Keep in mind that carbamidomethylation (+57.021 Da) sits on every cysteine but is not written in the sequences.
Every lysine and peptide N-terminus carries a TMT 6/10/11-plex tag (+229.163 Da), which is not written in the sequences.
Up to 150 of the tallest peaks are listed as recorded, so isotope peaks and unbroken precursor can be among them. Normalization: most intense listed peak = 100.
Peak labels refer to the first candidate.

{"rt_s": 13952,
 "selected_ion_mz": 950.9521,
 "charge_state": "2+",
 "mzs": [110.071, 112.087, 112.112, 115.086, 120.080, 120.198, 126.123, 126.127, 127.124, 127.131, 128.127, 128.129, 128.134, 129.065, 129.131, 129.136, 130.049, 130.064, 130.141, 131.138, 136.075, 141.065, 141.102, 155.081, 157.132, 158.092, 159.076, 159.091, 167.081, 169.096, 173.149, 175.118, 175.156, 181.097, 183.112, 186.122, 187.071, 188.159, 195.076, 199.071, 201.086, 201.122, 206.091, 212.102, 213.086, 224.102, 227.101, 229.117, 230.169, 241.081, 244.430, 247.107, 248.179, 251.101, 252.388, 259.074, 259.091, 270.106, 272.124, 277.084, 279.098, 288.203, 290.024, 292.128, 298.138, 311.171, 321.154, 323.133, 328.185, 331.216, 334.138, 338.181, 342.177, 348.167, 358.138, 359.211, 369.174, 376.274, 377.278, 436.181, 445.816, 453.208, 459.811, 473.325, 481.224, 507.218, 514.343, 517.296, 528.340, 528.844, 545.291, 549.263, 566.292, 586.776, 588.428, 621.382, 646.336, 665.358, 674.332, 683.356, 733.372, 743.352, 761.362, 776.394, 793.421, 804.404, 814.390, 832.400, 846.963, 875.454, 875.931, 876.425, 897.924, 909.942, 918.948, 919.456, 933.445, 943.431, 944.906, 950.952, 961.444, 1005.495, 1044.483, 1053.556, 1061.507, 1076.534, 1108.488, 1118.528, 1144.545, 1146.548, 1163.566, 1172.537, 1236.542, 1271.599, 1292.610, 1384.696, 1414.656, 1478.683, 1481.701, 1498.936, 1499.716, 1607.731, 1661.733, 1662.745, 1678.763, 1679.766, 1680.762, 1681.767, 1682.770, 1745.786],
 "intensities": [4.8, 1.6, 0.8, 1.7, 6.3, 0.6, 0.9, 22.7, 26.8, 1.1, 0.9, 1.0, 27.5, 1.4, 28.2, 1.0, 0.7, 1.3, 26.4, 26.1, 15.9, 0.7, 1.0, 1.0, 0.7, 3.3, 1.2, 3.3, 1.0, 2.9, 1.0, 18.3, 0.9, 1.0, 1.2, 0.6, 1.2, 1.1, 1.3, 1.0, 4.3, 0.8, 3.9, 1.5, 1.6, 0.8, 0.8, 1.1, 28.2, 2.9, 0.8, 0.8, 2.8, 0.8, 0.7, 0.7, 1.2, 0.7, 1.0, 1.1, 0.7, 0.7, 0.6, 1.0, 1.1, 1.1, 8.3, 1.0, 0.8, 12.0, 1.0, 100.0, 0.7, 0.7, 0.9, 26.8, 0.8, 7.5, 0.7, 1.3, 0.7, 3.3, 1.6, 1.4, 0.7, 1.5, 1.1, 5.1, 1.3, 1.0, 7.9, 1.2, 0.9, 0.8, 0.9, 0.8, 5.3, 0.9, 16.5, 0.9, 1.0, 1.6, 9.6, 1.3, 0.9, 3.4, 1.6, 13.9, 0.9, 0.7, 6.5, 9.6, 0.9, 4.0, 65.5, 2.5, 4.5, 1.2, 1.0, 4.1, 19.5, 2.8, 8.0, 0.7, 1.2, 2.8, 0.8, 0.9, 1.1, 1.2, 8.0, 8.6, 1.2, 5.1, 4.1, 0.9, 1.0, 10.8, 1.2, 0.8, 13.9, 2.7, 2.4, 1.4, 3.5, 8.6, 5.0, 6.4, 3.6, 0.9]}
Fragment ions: imm R-NH3 at 112.087; reporter at 126.123; reporter at 126.127; reporter at 127.124; reporter at 127.131; reporter at 128.127; reporter at 128.129; reporter at 128.134; reporter at 129.131; reporter at 129.136; reporter at 130.141; reporter at 131.138; imm Y at 136.075; internal SA-H2O at 141.065; y1-NH3 at 158.092; internal SA at 159.076; imm W at 159.091; y1 at 175.118; internal AE at 201.086; internal LD-CO at 201.122; internal LD at 229.117; intact tag at 230.169; internal DY-CO at 251.101; internal EM[+15.9949]-H2O at 259.074; internal EM[+15.9949] at 277.084; internal DY at 279.098; y2-NH3 at 321.154; internal VLD at 328.185; a1 at 331.216; y2 at 338.181; b1 at 359.211; y3-NH3 at 436.181; y3 at 453.208; a2 at 517.296; b2 at 545.291; y4-NH3 at 549.263; y4 at 566.292; a3 at 646.336; y5 at 665.358; b3 at 674.332; a4 at 733.372; b4-H2O at 743.352; b4 at 761.362; y6-NH3 at 776.394; y6 at 793.421; a5 at 804.404; b5-H2O at 814.390; b5 at 832.400; p-CH4SO²⁺ at 918.948; p-CH4SO²⁺ M+1 at 919.456; a6 at 933.445; b6-H2O at 943.431; p²⁺ at 950.952; b6 at 961.444; y8-CH4SO at 1005.495; b7-CH4SO at 1044.483; y9-CH4SO at 1076.534; b7 at 1108.488; y10-CH4SO at 1163.566; b8-CH4SO at 1172.537; b8 at 1236.542; b9-CH4SO at 1271.599; y11-CH4SO at 1292.610; b10-CH4SO at 1384.696; y12-CH4SO at 1478.683; b11-CH4SO at 1499.716
Hits:
- EWESAEM[+15.9949]QVLDYR (0.99)
Formula: C80[13C]4H126N19[15N]O28S | Theoretical neutral mass: 1899.8876 Da | Explained intensity: 81% | Backbone bonds with an ion: 12 of 12 | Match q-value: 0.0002 | Residues whose order the peaks leave open: none

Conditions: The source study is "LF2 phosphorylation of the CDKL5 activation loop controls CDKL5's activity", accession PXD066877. The sample was prepared from Chlamydomonas reinhardtii. Sample conditions: method: TMT 6-plex, Q Exactive Plus. The digesting enzyme was trypsin. Fragmented using HCD.